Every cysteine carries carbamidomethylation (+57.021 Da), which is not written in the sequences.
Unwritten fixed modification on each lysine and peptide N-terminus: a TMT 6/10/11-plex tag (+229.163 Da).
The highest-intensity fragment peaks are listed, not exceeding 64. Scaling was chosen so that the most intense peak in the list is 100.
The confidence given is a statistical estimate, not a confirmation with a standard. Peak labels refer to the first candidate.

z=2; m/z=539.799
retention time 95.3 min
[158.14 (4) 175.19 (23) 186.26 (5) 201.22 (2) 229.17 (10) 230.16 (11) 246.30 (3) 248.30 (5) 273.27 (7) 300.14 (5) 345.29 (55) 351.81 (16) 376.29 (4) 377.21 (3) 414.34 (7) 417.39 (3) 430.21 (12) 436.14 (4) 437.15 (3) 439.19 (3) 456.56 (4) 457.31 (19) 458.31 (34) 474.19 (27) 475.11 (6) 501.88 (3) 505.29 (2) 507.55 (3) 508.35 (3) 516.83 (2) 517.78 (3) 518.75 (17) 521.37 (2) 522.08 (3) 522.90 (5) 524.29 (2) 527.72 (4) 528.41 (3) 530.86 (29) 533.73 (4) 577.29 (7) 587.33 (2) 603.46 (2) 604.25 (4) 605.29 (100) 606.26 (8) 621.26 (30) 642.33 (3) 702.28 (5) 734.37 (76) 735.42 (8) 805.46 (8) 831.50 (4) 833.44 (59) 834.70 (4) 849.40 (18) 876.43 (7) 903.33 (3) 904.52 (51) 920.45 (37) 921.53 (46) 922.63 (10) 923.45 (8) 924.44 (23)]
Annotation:
158.14 y1-NH3
175.19 y1
229.17 y2-NH3
246.30 y2
345.29 b1
430.21 a2
457.31 y4-NH3
458.31 b2
474.19 y4
475.11 y4 13C
530.86 precursor-H2O++
577.29 a3
587.33 b3-H2O
604.25 y5-NH3
605.29 b3
606.26 b3 13C
621.26 y5
702.28 b4
734.37 y6
735.42 y6 13C
805.46 a5
833.44 b5
904.52 b6
Top candidate: DIFPMAR [firm]
Calculated monoisotopic mass: 1077.5844 Da; Intensity explained: 66%; Backbone bonds with an ion: 6 of 6; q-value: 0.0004; Taxon: Paratrimastix pyriformis; Measured neutral mass: 1077.583 Da

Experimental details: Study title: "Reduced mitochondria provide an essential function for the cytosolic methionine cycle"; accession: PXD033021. The sample derives from Paratrimastix pyriformis. The sample: material: cells; tmt channels: differential centrifugation subcellular fractions (LOPIT). The protease used was trypsin. The fragmentation method was CID, and the measurements were made on Orbitrap Fusion. Fragment masses are of low resolution, good to about 0.5 m/z.